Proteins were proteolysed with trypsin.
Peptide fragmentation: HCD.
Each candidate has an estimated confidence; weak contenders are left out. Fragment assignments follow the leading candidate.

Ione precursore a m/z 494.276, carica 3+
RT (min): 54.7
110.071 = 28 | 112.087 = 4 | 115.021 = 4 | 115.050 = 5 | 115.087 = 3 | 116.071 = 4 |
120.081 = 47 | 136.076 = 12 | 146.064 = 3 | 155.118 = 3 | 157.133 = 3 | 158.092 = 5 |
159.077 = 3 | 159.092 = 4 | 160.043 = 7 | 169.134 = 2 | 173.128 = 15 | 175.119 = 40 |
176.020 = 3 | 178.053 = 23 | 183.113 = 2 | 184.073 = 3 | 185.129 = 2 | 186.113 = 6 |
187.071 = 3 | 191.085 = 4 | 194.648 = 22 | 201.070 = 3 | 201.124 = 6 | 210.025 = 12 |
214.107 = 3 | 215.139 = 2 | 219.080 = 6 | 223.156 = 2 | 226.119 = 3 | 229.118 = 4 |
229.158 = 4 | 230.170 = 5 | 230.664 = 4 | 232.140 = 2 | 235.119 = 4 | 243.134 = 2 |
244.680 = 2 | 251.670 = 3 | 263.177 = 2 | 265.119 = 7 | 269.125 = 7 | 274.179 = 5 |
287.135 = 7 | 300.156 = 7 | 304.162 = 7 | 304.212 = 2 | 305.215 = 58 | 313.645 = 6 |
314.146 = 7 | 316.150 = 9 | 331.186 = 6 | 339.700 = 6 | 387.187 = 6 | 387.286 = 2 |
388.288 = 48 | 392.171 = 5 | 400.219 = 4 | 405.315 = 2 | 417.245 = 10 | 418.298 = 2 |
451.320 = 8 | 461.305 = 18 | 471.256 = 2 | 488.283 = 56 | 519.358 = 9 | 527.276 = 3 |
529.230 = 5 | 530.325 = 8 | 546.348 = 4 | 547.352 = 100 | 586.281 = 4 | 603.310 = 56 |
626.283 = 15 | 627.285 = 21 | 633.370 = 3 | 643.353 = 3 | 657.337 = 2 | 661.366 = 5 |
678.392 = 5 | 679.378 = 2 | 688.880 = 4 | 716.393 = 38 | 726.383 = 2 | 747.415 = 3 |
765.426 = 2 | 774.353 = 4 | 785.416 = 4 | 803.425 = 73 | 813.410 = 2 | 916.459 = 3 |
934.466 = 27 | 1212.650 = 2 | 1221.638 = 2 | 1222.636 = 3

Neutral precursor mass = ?
Result 1479.806 Da; calc: (m/z − 1.00728) × 3.

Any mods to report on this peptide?
Yes; a TMTpro tag on K2.

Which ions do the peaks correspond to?
175.119 → y1
304.162 → y2
417.245 → y3
488.283 → y4
603.310 → y5
716.393 → y6
803.425 → y7
934.466 → y8
547.352 → b2
274.179 → b2++
678.392 → b3
339.700 → b3++
765.426 → b4
158.092 → y1-NH3
287.135 → y2-NH3
400.219 → y3-NH3
471.256 → y4-NH3
586.281 → y5-NH3
785.416 → y7-H2O
916.459 → y8-H2O
530.325 → b2-NH3
661.366 → b3-NH3
331.186 → b3-NH3++
747.415 → b4-H2O
519.358 → a2
157.133 → int AI-CO
159.077 → int DA-CO
173.128 → int SL-CO
183.113 → int SL-H2O
185.129 → int AI
187.071 → int DA
191.085 → int MS-CO
201.070 → int MS-H2O
201.124 → int SL
215.139 → int IE-CO
219.080 → int MS
229.118 → int LD
243.134 → int IE
300.156 → int LDA
316.150 → int SLD
387.187 → int SLDA
112.087 → R-NH3 immonium
305.215 → intact tag

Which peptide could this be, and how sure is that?
NK[+304.2071]MSLDAIER
Estimated confidence: 99%